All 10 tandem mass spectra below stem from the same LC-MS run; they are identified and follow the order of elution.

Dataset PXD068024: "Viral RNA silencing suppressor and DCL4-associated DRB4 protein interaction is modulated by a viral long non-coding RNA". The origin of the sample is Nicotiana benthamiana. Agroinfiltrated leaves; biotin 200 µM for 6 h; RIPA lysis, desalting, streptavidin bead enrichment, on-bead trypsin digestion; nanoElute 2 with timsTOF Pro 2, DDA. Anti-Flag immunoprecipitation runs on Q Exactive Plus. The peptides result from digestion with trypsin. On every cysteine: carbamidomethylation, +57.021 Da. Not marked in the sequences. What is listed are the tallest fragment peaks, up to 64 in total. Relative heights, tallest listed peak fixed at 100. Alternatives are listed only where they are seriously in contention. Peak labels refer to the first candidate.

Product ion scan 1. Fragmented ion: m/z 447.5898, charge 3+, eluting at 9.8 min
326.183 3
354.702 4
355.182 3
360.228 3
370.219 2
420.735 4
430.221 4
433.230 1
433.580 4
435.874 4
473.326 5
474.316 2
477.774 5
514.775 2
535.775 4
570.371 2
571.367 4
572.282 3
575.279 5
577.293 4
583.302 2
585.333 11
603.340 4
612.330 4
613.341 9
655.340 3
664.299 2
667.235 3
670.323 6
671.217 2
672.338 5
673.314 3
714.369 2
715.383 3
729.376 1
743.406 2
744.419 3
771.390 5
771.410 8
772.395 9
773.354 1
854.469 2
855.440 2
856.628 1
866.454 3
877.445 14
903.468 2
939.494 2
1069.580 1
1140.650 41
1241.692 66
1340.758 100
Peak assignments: 473.33 [y4]; 570.37 [y5]; 1140.65 [y10]; 1241.69 [y11]; 585.33 [b5]; 714.37 [b6]; 771.39 [b7]; 743.41 [a7]; 1340.76 [precursor]
Ranking:
* VTIRDEGPIGKR [0.95]
Chemical formula: C57H101N19O18
Theoretical neutral mass: 1339.7572 Da
Order taken from the database: I3-D5, I9-R12

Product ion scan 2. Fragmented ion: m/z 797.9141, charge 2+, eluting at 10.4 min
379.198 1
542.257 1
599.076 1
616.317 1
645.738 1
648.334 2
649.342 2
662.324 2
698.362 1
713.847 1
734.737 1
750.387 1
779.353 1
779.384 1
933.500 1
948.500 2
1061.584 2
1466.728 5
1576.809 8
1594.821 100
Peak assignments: 662.32 [y5]; 1466.73 [y12]; 648.33 [b5]; 933.50 [b8]; 379.20 [y3-H2O]; 1594.82 [precursor]
Ranking:
* KKDFETAIQHYSK [0.90]
Chemical formula: C72H111N19O22
Theoretical neutral mass: 1593.8151 Da
Order taken from the database: K2-E5, T6-I8, Q9-K13

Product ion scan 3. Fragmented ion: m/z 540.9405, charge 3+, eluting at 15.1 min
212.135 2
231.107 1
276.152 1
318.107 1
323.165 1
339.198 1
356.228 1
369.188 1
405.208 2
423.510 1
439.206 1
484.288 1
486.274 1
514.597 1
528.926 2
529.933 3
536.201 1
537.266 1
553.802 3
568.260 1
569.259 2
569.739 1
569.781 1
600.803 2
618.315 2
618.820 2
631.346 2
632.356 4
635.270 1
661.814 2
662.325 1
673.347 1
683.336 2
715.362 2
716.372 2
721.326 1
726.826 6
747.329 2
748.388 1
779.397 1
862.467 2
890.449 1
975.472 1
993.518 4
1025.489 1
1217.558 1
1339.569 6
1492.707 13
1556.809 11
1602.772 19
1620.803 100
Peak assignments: 276.15 [y2]; 568.26 [y4]; 569.26 [y8^2]; 1492.71 [y12]; 356.23 [b4]; 484.29 [b5]; 631.35 [b6]; 673.35 [b11^2]; 537.27 [y8-CH4SO^2]; 339.20 [b4-NH3]; 1620.80 [precursor]
Ranking:
* KGAVQFFM[+15.9949]KEYEK [0.90]
Chemical formula: C75H113N17O21S
Theoretical neutral mass: 1619.8018 Da
Order taken from the database: G2-V4, F7-K9, E10-Y11, E12-K13

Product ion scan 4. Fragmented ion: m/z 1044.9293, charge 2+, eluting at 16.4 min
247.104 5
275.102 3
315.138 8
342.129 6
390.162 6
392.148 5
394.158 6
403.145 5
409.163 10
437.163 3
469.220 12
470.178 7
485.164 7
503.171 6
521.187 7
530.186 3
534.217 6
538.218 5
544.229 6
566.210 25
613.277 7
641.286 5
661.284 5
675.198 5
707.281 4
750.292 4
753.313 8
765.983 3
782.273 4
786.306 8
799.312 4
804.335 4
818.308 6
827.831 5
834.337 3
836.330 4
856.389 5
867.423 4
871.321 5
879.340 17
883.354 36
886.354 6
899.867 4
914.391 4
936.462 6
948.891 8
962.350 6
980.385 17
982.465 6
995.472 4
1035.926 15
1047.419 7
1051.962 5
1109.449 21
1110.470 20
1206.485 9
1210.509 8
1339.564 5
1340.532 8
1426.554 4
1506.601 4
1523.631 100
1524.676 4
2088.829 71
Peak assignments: 469.22 [y3]; 786.31 [y6]; 883.35 [y7]; 1109.45 [y9]; 1210.51 [y10]; 1339.56 [y11]; 1426.55 [y12]; 1523.63 [y13]; 437.16 [b4]; 566.21 [b5]; 750.29 [b7]; 879.34 [b8]; 980.39 [b9]; 1206.49 [b11]; 661.28 [y11-H2O^2]; 1506.60 [y13-NH3]; 753.31 [y13-H2O^2]; 899.87 [y15-NH3^2]; 1035.93 [precursor-H2O^2]; 2088.83 [precursor]; 342.13 [EPD internal]; 390.16 [YEP internal]
Ranking:
* SGEYEPSETPEPDSDYMR [0.90]
Chemical formula: C87H125N21O37S
Theoretical neutral mass: 2087.8266 Da
Order taken from the database: S1-Y4, P10-E11, D13-D15, Y16-R18

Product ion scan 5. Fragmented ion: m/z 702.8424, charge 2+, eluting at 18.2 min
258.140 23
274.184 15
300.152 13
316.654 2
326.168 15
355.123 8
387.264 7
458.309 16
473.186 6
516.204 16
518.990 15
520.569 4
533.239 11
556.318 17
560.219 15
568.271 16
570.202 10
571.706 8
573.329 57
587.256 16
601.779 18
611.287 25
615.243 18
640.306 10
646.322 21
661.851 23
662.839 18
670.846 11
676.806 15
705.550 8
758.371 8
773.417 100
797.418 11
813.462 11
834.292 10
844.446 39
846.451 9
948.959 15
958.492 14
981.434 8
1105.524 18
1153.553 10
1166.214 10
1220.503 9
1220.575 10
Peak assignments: 274.18 [y2]; 387.26 [y3]; 458.31 [y4]; 573.33 [y5]; 773.42 [y7]; 844.45 [y8]; 958.49 [y9]; 1105.52 [y10]; 1220.58 [y11]; 300.15 [b3]; 556.32 [y5-NH3]; 601.78 [y11-H2O^2]; 568.27 [b6-CH4SO]; 615.24 [b6-NH3]
Ranking:
* ALDM[+15.9949]NAAEDAIVR [0.99]
Chemical formula: C57H97N17O22S
Theoretical neutral mass: 1403.6715 Da
Order taken from the database: A1-L2, A7-E8, V12-R13

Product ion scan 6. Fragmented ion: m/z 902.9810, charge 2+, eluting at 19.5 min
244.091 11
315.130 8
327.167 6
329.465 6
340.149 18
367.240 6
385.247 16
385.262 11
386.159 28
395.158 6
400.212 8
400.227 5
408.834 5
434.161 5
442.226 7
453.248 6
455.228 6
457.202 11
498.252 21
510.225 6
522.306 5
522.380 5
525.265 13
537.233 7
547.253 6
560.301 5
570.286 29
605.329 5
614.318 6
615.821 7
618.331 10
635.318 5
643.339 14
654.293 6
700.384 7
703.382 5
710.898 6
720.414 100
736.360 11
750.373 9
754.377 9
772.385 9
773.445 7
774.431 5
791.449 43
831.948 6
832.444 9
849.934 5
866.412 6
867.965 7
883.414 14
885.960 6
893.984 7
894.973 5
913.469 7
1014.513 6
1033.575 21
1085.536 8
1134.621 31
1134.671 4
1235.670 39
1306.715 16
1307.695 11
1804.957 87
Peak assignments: 385.26 [y3]; 522.31 [y4]; 720.41 [y6]; 791.45 [y7]; 1033.58 [y9]; 1134.62 [y10]; 1235.67 [y11]; 618.33 [y11^2]; 1306.72 [y12]; 831.95 [y15^2]; 570.29 [b6]; 772.39 [b8]; 1014.51 [b10]; 1085.54 [b11]; 703.38 [y6-NH3]; 773.45 [y7-H2O]; 774.43 [y7-NH3]; 754.38 [b8-H2O]; 883.41 [b9-H2O]; 750.37 [b15-H2O^2]; 893.98 [precursor-H2O^2]; 1804.96 [precursor]; 244.09 [QD internal]; 315.13 [AQD internal]; 832.44 [y15^2 isotope]
Ranking:
* AAQDIATTELAPTHPIR [0.99]
Chemical formula: C78H129N23O26
Theoretical neutral mass: 1803.9479 Da
Order taken from the database: Q3-I5, E9-L10, P12-T13, P15-R17

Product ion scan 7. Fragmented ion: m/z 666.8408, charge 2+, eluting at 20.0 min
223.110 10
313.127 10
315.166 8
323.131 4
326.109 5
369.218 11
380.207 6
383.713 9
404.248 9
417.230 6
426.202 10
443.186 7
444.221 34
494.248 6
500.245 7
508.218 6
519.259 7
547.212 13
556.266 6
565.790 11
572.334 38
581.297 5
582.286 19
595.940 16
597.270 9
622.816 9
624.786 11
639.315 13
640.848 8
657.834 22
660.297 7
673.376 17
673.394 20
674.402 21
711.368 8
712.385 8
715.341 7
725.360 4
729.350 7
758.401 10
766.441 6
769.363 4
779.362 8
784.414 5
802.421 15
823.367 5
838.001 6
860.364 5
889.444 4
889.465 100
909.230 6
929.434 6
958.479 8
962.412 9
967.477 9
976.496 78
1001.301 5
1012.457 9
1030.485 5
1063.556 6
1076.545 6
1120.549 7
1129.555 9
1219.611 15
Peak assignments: 404.25 [y4]; 572.33 [y6]; 673.39 [y7]; 802.42 [y8]; 889.47 [y9]; 976.50 [y10]; 1219.61 [y12]; 444.22 [b4]; 660.30 [b6]; 929.43 [b9]; 1030.49 [b10]; 1129.56 [b11]; 784.41 [y8-H2O]; 958.48 [y10-H2O]; 1012.46 [b10-H2O]; 657.83 [precursor-H2O^2]
Ranking:
* LGWSSETPATVGK [0.99]
Chemical formula: C59H93N15O20
Theoretical neutral mass: 1331.6721 Da
Order taken from the database: G2-W3, P8-A9, G12-K13

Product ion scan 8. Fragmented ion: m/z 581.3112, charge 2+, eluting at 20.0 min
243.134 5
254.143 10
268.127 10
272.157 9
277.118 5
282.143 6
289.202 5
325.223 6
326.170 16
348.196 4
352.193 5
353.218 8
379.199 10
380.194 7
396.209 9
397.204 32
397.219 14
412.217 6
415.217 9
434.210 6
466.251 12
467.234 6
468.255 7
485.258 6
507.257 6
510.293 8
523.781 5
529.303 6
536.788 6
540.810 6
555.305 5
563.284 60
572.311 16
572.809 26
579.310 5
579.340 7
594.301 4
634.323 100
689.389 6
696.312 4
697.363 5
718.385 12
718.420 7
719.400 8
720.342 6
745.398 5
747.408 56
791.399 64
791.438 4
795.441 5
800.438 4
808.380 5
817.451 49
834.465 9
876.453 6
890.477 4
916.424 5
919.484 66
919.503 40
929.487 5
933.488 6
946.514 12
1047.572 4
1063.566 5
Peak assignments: 563.28 [y5]; 282.14 [y5^2]; 634.32 [y6]; 747.41 [y7]; 919.48 [y9]; 243.13 [b2]; 415.22 [b4]; 800.44 [y8-H2O]; 326.17 [b3-H2O]; 397.20 [b4-H2O]; 510.29 [b5-H2O]; 572.31 [precursor-H2O^2]; 572.81 [precursor-NH3^2]; 353.22 [ALAP internal]
Ranking:
* EITALAPTSMK [0.90]
Chemical formula: C50H88N12O17S
Theoretical neutral mass: 1160.6111 Da
From protein: Actin-like (LOC107779180, A0A1S3YSA4)
Order taken from the database: E1-I2, T3-A4, P7-K11

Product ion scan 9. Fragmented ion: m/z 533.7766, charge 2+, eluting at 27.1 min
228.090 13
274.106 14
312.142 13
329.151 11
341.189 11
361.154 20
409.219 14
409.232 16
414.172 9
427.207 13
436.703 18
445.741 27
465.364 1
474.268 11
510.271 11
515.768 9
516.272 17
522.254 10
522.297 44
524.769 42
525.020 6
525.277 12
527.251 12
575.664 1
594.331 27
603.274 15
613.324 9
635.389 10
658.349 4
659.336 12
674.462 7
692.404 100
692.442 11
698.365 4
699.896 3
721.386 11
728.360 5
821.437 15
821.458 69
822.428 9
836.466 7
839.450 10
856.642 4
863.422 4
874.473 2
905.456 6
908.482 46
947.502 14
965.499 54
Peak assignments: 409.22 [y3]; 522.30 [y4]; 635.39 [y5]; 692.40 [y6]; 821.46 [y7]; 908.48 [y8]; 965.50 [y9]; 658.35 [b7]; 445.74 [y8-H2O^2]; 947.50 [y9-H2O]; 527.25 [b6-H2O]; 524.77 [precursor-H2O^2]; 525.28 [precursor-NH3^2]
Ranking:
* TGSEGLLSFR [0.99]
Chemical formula: C46H75N13O16
Theoretical neutral mass: 1065.5455 Da
Order taken from the database: S8-R10

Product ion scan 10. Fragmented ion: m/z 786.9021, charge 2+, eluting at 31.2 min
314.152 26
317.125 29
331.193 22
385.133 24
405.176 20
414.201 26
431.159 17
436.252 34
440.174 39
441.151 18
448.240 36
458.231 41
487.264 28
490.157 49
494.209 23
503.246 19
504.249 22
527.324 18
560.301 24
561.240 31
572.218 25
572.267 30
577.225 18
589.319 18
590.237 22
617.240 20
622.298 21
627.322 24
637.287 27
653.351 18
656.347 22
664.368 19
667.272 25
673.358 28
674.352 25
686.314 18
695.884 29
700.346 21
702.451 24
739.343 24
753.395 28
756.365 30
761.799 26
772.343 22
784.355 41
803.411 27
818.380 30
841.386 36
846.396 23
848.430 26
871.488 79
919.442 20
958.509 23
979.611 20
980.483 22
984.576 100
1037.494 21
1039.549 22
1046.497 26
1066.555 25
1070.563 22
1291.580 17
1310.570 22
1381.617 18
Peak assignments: 503.25 [y5]; 673.36 [y7]; 871.49 [y9]; 436.25 [y9^2]; 984.58 [y10]; 664.37 [y13^2]; 490.16 [b4]; 1070.56 [b10]; 784.36 [b7-NH3]
Ranking:
* MNEDVLVVAVSPDGK [0.90]
Chemical formula: C67H113N17O24S
Theoretical neutral mass: 1571.7865 Da
Order taken from the database: M1-N2, E3-D4, A9-V10, S11-K15